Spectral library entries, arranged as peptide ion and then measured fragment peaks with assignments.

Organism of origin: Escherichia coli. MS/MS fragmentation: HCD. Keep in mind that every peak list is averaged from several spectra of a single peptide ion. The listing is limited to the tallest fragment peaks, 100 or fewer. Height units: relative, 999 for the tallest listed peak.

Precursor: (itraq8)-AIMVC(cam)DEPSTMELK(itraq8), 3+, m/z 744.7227
101.072 46
102.056 251 [immonium E]
104.054 366 [immonium M]
110.073 110
129.104 65
133.044 271 [immonium C(cam)]
133.062 38
136.077 46
139.088 216
141.094 85
141.104 110
143.101 183
143.111 61
145.102 233
145.111 104
147.109 174
149.118 114
157.099 339 [internal-PS-28]
159.105 47
161.112 59
163.099 66
163.112 94
165.119 56
166.103 143
167.083 255 [internal-PS-18]
171.078 37
175.121 84
185.057 132
185.094 183 [internal-PS]
188.112 45
197.130 40
201.185 518
203.123 48
203.185 135
205.103 128 [internal-TM-28]
205.192 169
209.094 54
213.089 83
215.123 54
219.195 507
221.196 120
223.203 144
230.061 48
230.115 113
233.097 138 [internal-TM]
233.133 70
240.136 34
245.079 143 [internal-DE]
248.072 40 [internal-C(cam)D-28]
250.121 190
259.094 63
260.108 48 [internal-VC(cam)]
261.092 118 [internal-ME]
268.132 368 [internal-PST-18]
276.067 324 [internal-C(cam)D]
284.129 40
286.142 137 [internal-PST]
305.212 260 [whole tag]
310.692 48
323.223 90
348.255 63 [a1]
360.227 61
362.140 52 [internal-TME]
375.137 105 [internal-VC(cam)D]
375.247 48
376.250 938 [b1]
379.165 36
387.100 54 [internal-C(cam)DE-18]
405.111 218 [internal-C(cam)DE]
418.298 70
450.317 55
451.319 992 [y1]
457.254 37
461.344 115 [a2]
488.334 56
489.336 970 [b2]
506.177 46 [internal-MVC(cam)D]
546.230 75 [internal-PSTME]
555.317 88 [y7^2]
564.405 585 [y2]
592.383 112 [a3]
619.374 59
620.377 999 [b3]
632.399 48
675.440 105 [y3-18]
691.450 68 [a4]
693.449 405 [y3]
719.447 581 [b4]
731.357 37
788.474 44
824.490 251 [y4]
879.480 130 [b5]
925.540 132 [y5]
976.550 34
994.507 416 [b6]
1012.571 119 [y6]
1095.552 100 [a7]
1109.629 215 [y7]
1123.551 598 [b7]
1390.670 34 [b10-18]
ID confidence: near certain, 99%

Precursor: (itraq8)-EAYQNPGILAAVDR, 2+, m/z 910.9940
101.071 50 [immonium Q]
130.120 29
136.076 161 [immonium Y]
138.055 49
139.087 141
141.103 125
143.100 275
143.111 50
145.100 233
145.111 97
147.109 205
149.117 158
155.082 34 [internal-PG]
158.082 40
158.094 65 [y1-17]
159.104 45
160.088 47
161.111 143
162.096 74
163.099 159
163.112 47
165.119 117
166.102 429
168.534 38
171.114 37 [internal-GI]
173.111 63
175.120 975 [y1]
178.132 30
185.442 33
188.111 32
201.183 467
203.184 202
205.190 226
210.480 34
212.103 38 [internal-NP]
219.114 122
219.194 269
221.194 63
223.201 124
226.120 137
226.155 57
230.115 182
254.152 41
259.094 46
268.166 37 [internal-PGI]
305.209 292 [whole tag]
323.224 55
361.912 37
389.218 38 [y3]
406.258 75 [a1]
416.264 137
418.297 207
420.241 36
434.253 999 [b1]
436.686 33
442.268 34
451.317 73
460.254 62 [y4]
477.301 65 [a2]
505.291 457 [b2]
531.287 227 [y5]
589.809 33
640.365 129 [a3]
644.374 127 [y6]
668.356 214 [b3]
671.465 36
781.474 58
793.393 128
796.409 219 [b4]
824.455 40
882.487 51
883.485 53
892.454 146 [b5-18]
901.987 74 [precursor-18^2]
902.492 157 [precursor-17^2]
949.270 39
1025.580 200 [y10]
1106.649 36
1135.589 133
1136.588 151 [y11-17]
1153.634 168 [y11]
1155.645 45
1264.631 44
1265.618 46
1316.706 248 [y12]
1387.754 307 [y13]
1388.726 332
1389.748 117
1498.761 40
1516.779 580
1518.770 178
1603.799 65
1676.905 48
1678.874 62
ID confidence: near certain, 99%

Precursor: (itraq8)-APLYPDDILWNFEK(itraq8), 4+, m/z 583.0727
102.056 184 [immonium E]
103.055 51
110.072 68
129.103 48
130.066 223
132.082 57
136.066 21
136.077 999 [immonium Y]
139.088 62
141.094 71
141.103 46
143.101 87
143.119 24
145.100 78
145.111 63
146.097 18
147.110 87
149.118 74
153.109 56
157.098 34
158.082 22
159.093 431 [immonium W]
159.105 88
160.087 37
161.111 58
163.099 18
163.112 46
165.118 34
166.102 142
170.061 56
175.121 22
177.098 19
177.116 46
179.123 20
183.114 22
183.150 22 [internal-PL-28]
187.089 61
191.119 22
200.141 18
201.125 53 [internal-DI-28]
201.184 215
203.184 68
205.191 96
211.145 44 [internal-PL]
213.068 19
213.088 73 [internal-PD]
215.122 20
219.194 200
221.195 58
223.202 58
229.120 36 [internal-DI]
234.124 42
237.154 62
249.124 32 [internal-FE-28]
259.095 66
277.120 47 [internal-FE]
284.104 47
301.131 21 [internal-WN]
304.227 41
305.211 167 [whole tag]
323.223 51
328.116 478 [internal-PDD]
344.145 37 [internal-DDI]
348.253 31 [a1]
361.194 22
375.245 42
376.248 853 [b1]
386.152 46
404.277 104
413.206 154
441.201 165 [internal-PDDI]
451.317 376 [y1]
473.302 51 [b2]
491.179 19 [internal-YPDD]
491.243 20
499.293 44
517.362 71
521.283 18
526.292 79
554.286 61 [internal-PDDIL]
558.391 93 [a3]
562.349 42 [y2-18]
569.261 35
580.362 153 [y2]
586.387 359 [b3]
616.432 35
721.462 32 [a4]
722.456 18 [a4 M+1]
727.431 110 [y3]
745.474 18
749.452 130 [b4]
763.413 33
802.493 70
834.449 34
841.470 57 [y4]
1027.546 38 [y5]
1028.547 38 [y5 M+1]
1029.609 42
1076.556 37 [b7]
1077.555 37 [b7 M+1]
ID confidence: near certain, 99%